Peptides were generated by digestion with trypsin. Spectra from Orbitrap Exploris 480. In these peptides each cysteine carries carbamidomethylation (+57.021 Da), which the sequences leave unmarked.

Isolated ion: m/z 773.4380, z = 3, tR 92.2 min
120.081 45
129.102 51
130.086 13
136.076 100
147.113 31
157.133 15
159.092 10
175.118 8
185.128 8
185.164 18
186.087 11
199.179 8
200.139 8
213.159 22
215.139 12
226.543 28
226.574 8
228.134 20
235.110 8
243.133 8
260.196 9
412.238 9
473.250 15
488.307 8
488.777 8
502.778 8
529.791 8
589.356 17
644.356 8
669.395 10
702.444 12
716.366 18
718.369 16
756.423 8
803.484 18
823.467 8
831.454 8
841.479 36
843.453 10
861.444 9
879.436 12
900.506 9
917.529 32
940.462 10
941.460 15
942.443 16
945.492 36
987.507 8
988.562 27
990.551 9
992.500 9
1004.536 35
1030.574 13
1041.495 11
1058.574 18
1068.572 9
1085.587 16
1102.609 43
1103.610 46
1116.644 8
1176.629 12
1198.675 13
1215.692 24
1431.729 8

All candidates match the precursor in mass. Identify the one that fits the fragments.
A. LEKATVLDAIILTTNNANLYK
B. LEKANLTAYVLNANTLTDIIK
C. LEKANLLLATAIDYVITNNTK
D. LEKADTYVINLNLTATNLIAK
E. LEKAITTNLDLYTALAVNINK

LEKANLTAYVLNANTLTDIIK, option B. b and y ions matched to peaks: 2 for A, 16 for B, 3 for C, 2 for D and 2 for E.

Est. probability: 99%
Ions assigned:
imm(Y)	136.076
y1-H2O	129.102
b10	1103.610
y10	1102.609
b8	841.479
b9	1004.536
y8	917.529
y1	147.113
y9	988.562
y11	1215.692
internal VL	213.159
internal NL	228.134
y7	803.484
internal VL-CO	185.164
y5	589.356
b10-H2O	1085.587
b11-H2O	1198.675
y1-NH3	130.086
a2	215.139
y6	702.444
internal AN	186.087
b6	669.395
b8-H2O++	412.238
y8-NH3	900.506
y2	260.196
internal KA	200.139
y4	488.307
internal AY	235.110
b2	243.133
b9-NH3	987.507
b9++	502.778
b8-H2O	823.467